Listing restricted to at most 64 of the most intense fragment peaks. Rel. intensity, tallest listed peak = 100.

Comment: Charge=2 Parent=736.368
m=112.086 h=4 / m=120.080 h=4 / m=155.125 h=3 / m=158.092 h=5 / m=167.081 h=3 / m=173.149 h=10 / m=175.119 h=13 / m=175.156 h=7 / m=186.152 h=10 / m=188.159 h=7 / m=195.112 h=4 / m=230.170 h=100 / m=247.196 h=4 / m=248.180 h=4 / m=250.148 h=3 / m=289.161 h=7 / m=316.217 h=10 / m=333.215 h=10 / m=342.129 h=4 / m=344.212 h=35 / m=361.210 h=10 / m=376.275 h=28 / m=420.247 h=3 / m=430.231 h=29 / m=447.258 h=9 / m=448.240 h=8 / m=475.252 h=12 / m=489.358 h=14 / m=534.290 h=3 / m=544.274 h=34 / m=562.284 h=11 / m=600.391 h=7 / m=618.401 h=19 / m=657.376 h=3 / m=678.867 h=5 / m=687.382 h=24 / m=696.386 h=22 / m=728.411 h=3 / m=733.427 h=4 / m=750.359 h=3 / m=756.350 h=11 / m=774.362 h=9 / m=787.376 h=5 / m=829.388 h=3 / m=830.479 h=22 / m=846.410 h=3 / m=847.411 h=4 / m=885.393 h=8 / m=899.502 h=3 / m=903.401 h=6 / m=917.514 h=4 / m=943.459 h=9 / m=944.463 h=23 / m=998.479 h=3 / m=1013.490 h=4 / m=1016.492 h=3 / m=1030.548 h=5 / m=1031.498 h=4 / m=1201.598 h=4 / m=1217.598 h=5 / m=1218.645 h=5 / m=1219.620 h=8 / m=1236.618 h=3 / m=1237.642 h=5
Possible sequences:
* [TMT6plex]-NMS[Phospho]PDEIK[TMT6plex]	secure
Modifications: a TMT 6/10/11-plex tag on the N-terminus, phosphorylation on S3 and a TMT 6/10/11-plex tag on K8 | Monoisotopic mass: 1470.7195 Da | Observed mass: 1470.721 Da | Order not fixed by the main ion series: none
Peak annotations:
m=112.086 h=4 (?) / m=120.080 h=4 (?) / m=155.125 h=3 (?) / m=158.092 h=5 (?) / m=167.081 h=3 (?) / m=173.149 h=10 (?) / m=175.119 h=13 (?) / m=175.156 h=7 (?) / m=186.152 h=10 (?) / m=188.159 h=7 (?) / m=195.112 h=4 (?) / m=230.170 h=100 (tag ion) / m=247.196 h=4 (?) / m=248.180 h=4 (?) / m=250.148 h=3 (?) / m=289.161 h=7 (?) / m=316.217 h=10 (a(1)) / m=333.215 h=10 (?) / m=342.129 h=4 (internal PDE) / m=344.212 h=35 (b(1)) / m=361.210 h=10 (?) / m=376.275 h=28 (y(1)) / m=420.247 h=3 (?) / m=430.231 h=29 (?) / m=447.258 h=9 (a(2)) / m=448.240 h=8 (?) / m=475.252 h=12 (b(2)) / m=489.358 h=14 (y(2)) / m=534.290 h=3 (?) / m=544.274 h=34 (b(3)-H3PO4) / m=562.284 h=11 (?) / m=600.391 h=7 (y(3)-H2O) / m=618.401 h=19 (y(3)) / m=657.376 h=3 (?) / m=678.867 h=5 (?) / m=687.382 h=24 (prec-H3PO4 2+) / m=696.386 h=22 (?) / m=728.411 h=3 (?) / m=733.427 h=4 (y(4)) / m=750.359 h=3 (?) / m=756.350 h=11 (b(5)-H3PO4) / m=774.362 h=9 (?) / m=787.376 h=5 (?) / m=829.388 h=3 (?) / m=830.479 h=22 (y(5)) / m=846.410 h=3 (?) / m=847.411 h=4 (?) / m=885.393 h=8 (b(6)-H3PO4) / m=899.502 h=3 (y(6)-H3PO4) / m=903.401 h=6 (?) / m=917.514 h=4 (?) / m=943.459 h=9 (?) / m=944.463 h=23 (?) / m=998.479 h=3 (b(7)-H3PO4) / m=1013.490 h=4 (?) / m=1016.492 h=3 (?) / m=1030.548 h=5 (y(7)-H3PO4) / m=1031.498 h=4 (?) / m=1201.598 h=4 (?) / m=1217.598 h=5 (?) / m=1218.645 h=5 (?) / m=1219.620 h=8 (?) / m=1236.618 h=3 (?) / m=1237.642 h=5 (?)

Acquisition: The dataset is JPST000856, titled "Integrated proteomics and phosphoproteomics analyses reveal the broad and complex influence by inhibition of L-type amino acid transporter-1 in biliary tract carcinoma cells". This one is from Homo sapiens. Enzyme: trypsin. Analysis was carried out on Q Exactive.